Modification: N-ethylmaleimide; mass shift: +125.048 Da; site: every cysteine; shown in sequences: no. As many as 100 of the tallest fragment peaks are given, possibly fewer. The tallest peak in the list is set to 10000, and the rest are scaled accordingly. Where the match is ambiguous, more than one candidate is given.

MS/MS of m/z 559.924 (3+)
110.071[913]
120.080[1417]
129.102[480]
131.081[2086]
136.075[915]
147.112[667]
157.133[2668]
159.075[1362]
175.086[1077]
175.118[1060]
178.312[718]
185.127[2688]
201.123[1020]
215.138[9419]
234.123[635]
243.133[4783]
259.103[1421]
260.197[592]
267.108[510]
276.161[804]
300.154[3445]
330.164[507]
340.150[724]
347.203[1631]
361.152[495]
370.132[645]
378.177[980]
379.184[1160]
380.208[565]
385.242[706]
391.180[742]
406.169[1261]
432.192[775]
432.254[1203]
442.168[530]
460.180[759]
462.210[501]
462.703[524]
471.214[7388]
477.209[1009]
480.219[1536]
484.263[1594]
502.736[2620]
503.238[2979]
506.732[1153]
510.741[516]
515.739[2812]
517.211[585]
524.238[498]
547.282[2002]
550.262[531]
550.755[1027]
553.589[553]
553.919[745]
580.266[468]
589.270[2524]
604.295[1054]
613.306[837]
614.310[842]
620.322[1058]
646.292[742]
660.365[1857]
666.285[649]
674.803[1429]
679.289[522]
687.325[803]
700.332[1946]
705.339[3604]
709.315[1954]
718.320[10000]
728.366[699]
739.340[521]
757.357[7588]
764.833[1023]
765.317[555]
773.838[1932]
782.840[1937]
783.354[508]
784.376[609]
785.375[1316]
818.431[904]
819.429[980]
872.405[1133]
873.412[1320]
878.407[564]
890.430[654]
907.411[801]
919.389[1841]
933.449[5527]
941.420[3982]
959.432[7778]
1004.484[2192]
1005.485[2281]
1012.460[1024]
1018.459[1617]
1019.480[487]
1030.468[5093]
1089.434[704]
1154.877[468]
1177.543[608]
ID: LESGNFAW(+15.99)GSEHATR
Match probability: 0.90
Modifications: oxidation on W8
Molecular formula: C72H104N22O25
Calculated monoisotopic mass: 1676.7543 Da
Share of listed intensity explained: 55%
Backbone bonds with an ion: 14 of 14
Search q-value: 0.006
Neutral mass: 1676.750 Da
Residues whose order the peaks leave open: none
Annotation: 110.071 immonium H, 120.080 immonium F, 175.118 y_1, 215.138 a_2, 234.123 y_4-NH3²⁺, 243.133 b_2, 259.103 SGN internal, 267.108 EH internal, 276.161 y_2, 330.164 b_3, 347.203 y_3, 379.184 y_7²⁺, 406.169 SGNF internal, 471.214 y_8-H2O²⁺, 480.219 y_8²⁺, 484.263 y_4, 506.732 y_9-H2O²⁺, 515.739 y_9²⁺, 553.919 precursor-H2O³⁺, 580.266 y_10-H2O²⁺, 589.270 y_10²⁺, 613.306 y_5, 646.292 y_11²⁺, 666.285 b_12²⁺, 674.803 y_12²⁺, 700.332 y_6, 709.315 y_13-H2O²⁺, 718.320 y_13²⁺, 739.340 y_7-H2O, 757.357 y_7, 773.838 y_14-H2O²⁺, 782.840 y_14²⁺, 941.420 y_8-H2O, 959.432 y_8, 1012.460 y_9-H2O, 1030.468 y_9, 1177.543 y_10

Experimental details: The study's record names Yarrowia lipolytica and Rhodotorula toruloides. Digested with trypsin. The fragments were produced by HCD.